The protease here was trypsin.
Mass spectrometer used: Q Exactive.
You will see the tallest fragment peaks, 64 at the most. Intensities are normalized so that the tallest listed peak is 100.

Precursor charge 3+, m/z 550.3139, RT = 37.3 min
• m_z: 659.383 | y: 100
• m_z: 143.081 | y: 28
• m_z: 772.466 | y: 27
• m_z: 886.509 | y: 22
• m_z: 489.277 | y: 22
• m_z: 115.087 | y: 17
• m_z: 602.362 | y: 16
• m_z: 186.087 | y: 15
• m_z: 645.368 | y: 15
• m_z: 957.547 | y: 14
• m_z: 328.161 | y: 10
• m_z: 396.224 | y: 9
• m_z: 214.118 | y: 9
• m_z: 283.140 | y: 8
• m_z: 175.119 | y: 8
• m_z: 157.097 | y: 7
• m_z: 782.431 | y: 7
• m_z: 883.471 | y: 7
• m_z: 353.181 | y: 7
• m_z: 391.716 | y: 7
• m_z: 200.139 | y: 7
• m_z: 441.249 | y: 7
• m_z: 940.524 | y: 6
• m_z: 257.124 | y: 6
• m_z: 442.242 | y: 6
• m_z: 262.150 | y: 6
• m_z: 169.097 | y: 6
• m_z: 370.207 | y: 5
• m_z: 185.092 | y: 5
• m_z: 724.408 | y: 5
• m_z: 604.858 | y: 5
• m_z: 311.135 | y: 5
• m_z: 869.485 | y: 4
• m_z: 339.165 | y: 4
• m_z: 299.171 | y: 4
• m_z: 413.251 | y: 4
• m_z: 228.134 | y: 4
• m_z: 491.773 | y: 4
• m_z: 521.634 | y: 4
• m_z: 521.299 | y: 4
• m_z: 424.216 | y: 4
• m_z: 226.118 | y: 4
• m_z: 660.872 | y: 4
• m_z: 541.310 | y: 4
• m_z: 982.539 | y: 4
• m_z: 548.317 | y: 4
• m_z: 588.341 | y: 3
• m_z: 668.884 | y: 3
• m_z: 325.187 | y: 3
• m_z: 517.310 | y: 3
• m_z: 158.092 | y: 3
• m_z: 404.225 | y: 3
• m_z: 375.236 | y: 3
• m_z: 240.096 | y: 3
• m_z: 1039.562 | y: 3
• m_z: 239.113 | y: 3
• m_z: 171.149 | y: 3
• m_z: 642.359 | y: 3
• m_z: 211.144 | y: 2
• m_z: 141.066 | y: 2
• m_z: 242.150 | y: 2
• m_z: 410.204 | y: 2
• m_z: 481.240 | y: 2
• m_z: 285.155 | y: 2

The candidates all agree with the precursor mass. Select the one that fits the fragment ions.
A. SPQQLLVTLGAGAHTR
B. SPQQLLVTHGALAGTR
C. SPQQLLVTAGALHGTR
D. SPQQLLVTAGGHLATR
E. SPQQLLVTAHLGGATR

The answer is B. Match counts for b and y ions: 11 for A, 15 for B, 11 for C, 11 for D and 12 for E.

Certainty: 0.90
What each peak is:
* 175.119 = y1
* 404.225 = y4
* 517.310 = y5
* 588.341 = y6
* 645.368 = y7
* 782.431 = y8
* 391.716 = y8(2+)
* 883.471 = y9
* 442.242 = y9(2+)
* 982.539 = y10
* 491.773 = y10(2+)
* 548.317 = y11(2+)
* 604.858 = y12(2+)
* 668.884 = y13(2+)
* 521.299 = y15(3+)
* 185.092 = b2
* 158.092 = y1-NH3
* 724.408 = y14-NH3(2+)
* 157.097 = a2
* 285.155 = a3
* 521.634 = y15(3+)+i
Likely also present: AAANLGINLSR, 2+, precursor 550.31. Ions: b2 143.081, b3 214.118, y2 262.150, b4 328.161, y3 375.236, y4 489.277, y5 602.362, y6 659.383, y7 772.466, y8 886.509, y9 957.547